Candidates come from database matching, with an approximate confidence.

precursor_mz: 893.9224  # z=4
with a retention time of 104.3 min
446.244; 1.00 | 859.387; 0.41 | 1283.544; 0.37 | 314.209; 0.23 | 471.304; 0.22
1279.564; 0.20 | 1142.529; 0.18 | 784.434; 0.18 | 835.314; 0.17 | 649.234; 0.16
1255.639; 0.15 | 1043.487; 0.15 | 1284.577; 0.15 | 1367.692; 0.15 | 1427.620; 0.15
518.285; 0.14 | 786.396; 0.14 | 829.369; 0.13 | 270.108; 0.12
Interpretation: M(ox)PM(ox)QEWGPDLTGIDFDDIIYYQKPTDKPAR, tentative, 60%
Measured neutral mass: 3571.660 Da
Peak annotations:
270.108	internal GPD
471.304	y4
649.234	b5
784.434	y7
835.314	b6

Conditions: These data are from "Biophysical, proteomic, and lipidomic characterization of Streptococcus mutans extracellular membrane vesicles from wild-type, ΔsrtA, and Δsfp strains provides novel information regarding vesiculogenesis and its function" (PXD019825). This sample is of Streptococcus mutans serotype C origin. Experimental condition: material: cytoplasmic membrane; medium: Terleckyj defined medium; genotype: srtA deletion. Enzyme: trypsin. For these measurements the instrument was Q Exactive HF.